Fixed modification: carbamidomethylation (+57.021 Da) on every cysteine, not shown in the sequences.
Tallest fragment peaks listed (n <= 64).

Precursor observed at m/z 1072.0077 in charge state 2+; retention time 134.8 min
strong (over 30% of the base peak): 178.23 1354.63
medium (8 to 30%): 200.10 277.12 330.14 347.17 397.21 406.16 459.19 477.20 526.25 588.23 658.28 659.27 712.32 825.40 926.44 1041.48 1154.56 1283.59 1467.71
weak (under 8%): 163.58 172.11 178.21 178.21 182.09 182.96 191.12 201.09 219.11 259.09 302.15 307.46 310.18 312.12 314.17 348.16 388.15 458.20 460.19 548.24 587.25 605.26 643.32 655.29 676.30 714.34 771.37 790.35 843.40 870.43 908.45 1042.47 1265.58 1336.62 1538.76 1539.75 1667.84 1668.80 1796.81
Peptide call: QAFEEAIAELDTLGEESYK, firm
Mods: none
Calculated mass: 2142.0005 Da
Precursor mass error: +0.2 ppm
Explained intensity: 64%
Backbone bonds with an ion: 15 of 18
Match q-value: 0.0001
Precursor neutral mass: 2142.001 Da
Annotation: 172.11 = a2+ | 182.09 = b2-H2O+ | 191.12 = int AF-CO | 200.10 = b2+ | 201.09 = int EA | 219.11 = int AF | 259.09 = int EE | 277.12 = int FE | 310.18 = y2+ | 314.17 = int EAI | 347.17 = b3+ | 388.15 = int FEE-H2O | 397.21 = y3+ | 406.16 = int FEE | 458.20 = b4-H2O+ | 477.20 = int AFEE | 526.25 = y4+ | 587.25 = b5-H2O+ | 588.23 = b5-NH3+ | 605.26 = b5+ | 655.29 = y5+ | 658.28 = b6-H2O+ | 659.27 = b6-NH3+ | 676.30 = b6+ | 712.32 = y6+ | 771.37 = b7-H2O+ | 825.40 = y7+ | 908.45 = y8-H2O+ | 926.44 = y8+ | 1041.48 = y9+ | 1154.56 = y10+ | 1265.58 = y11-H2O+ | 1283.59 = y11+ | 1336.62 = y12-H2O+ | 1354.63 = y12+ | 1467.71 = y13+ | 1538.76 = y14+ | 1539.75 = y14+ M+1

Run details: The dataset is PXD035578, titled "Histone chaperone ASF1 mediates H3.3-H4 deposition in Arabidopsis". Organism of origin: Arabidopsis thaliana. Experimental condition: strain: Col-0; method: IP-MS, 140 min gradient, Orbitrap. The protease used was trypsin. Frag. method: HCD.